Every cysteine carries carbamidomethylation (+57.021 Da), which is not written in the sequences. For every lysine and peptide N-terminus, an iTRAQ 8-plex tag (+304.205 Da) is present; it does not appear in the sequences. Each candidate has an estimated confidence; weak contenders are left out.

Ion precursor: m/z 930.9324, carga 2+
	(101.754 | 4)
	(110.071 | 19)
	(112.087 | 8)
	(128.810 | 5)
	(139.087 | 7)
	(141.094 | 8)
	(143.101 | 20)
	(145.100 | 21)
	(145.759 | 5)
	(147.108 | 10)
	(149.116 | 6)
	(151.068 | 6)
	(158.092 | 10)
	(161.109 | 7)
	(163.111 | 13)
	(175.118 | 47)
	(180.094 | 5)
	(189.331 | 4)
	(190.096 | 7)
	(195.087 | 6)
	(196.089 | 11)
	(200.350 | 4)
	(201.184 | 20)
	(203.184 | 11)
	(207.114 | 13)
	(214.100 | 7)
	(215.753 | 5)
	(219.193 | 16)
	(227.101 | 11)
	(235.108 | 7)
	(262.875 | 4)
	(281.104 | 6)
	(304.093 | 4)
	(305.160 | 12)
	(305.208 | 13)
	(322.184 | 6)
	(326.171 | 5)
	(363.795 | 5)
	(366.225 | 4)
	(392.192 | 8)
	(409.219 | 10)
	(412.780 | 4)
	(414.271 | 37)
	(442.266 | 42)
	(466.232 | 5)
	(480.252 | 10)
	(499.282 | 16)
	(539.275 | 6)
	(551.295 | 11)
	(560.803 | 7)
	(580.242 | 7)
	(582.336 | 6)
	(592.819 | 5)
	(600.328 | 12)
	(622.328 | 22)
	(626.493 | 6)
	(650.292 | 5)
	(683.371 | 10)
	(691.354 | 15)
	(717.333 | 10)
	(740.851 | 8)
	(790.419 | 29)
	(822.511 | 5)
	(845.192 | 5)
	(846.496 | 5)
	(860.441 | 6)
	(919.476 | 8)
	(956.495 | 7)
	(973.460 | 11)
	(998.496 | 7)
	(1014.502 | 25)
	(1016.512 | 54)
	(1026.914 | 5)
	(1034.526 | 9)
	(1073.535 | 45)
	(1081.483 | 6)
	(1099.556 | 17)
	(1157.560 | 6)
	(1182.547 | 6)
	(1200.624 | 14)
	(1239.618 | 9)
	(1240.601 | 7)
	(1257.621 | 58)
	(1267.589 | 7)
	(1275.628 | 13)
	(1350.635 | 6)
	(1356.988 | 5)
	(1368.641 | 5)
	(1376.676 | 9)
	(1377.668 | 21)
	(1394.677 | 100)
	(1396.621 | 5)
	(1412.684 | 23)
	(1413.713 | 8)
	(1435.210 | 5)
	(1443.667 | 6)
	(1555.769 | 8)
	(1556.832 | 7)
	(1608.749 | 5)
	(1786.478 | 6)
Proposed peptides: {"HGTM[Oxidation]PEVS[Phospho]AAASFR": "confident, 99%"}
Modified residues: oxidation on M4 and phosphorylation on S8 | Calculated monoisotopic mass: 1859.8544 Da | Error: -2.2 ppm | Cleavages seen: 10 of 13
Peak identities: y1 = 175.118, y2 = 322.184, y3 = 409.219, y4 = 480.252, y5 = 551.295, y6 = 622.328, b1 = 442.266, b2 = 499.282, b3 = 600.328, b6 = 973.460, y1-NH3 = 158.092, y2-NH3 = 305.160, y3-NH3 = 392.192, y7-H3PO4 = 691.354, y8-H3PO4 = 790.419, y9-H3PO4 = 919.476, y10-H3PO4 = 1016.512, b3-H2O = 582.336, b4-CH4SO = 683.371, a1 = 414.271, int. PEV = 326.171, H immonium = 110.071, R-NH3 immonium = 112.087, tag ion = 305.208

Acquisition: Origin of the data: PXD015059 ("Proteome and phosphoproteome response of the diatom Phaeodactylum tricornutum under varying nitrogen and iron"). Organism(s): Phaeodactylum tricornutum. Conditions of this sample: material: cells; fraction: fraction 2. Instrument of acquisition: LTQ Orbitrap Velos.